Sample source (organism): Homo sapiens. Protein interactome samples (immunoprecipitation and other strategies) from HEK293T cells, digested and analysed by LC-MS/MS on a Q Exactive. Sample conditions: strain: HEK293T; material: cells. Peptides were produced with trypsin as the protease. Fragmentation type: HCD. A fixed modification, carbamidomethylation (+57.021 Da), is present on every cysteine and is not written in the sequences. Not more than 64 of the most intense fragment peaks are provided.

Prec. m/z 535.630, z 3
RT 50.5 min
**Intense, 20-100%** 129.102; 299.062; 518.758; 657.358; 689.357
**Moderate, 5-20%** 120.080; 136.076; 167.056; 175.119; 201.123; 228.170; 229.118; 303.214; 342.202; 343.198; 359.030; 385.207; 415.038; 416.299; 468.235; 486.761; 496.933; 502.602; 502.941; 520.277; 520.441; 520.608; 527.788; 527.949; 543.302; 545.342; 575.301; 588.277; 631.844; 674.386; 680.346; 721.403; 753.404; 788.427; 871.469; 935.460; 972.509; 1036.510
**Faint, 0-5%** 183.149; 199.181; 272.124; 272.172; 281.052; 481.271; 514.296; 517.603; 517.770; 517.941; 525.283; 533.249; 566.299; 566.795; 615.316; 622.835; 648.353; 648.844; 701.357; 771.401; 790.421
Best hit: VKDLLTM(+15.99)NEELKR [99%]
Modifications: oxidation on M7
Formula: C68H121N19O23S
Backbone bonds with an ion: 12 of 12
Protein match: Transcription initiation factor TFIID subunit 13 (TAF13, Q15543)
Location: 100-112
Taxon: Homo sapiens
Neutral mass: 1603.868 Da
Fragment assignments: 689.357 is y11(2+) | 657.358 is y5-NH3 | 518.758 is y8(2+) | 175.119 is y1 | 788.427 is y6 | 575.301 is y9(2+) | 1036.510 is y8 | 753.404 is y12(2+) | 545.342 is y4 | 502.941 is y12(3+) isotope | 972.509 is y8-CH4SO | 486.761 is y8-CH4SO(2+) | 502.602 is y12(3+) | 935.460 is y7 | 631.844 is y10(2+) | 228.170 is b2 | 680.346 is y11-H2O(2+) | 343.198 is b3 | 543.302 is y9-CH4SO(2+) | 871.469 is y7-CH4SO | 416.299 is y3 | 674.386 is y5 | 303.214 is y2 | 468.235 is y7(2+) | 721.403 is y12-CH4SO(2+) | 342.202 is int DLL | 771.401 is y6-NH3 | 514.296 is prec-CH4SO(3+) | 622.835 is y10-H2O(2+) | 566.299 is y9-H2O(2+)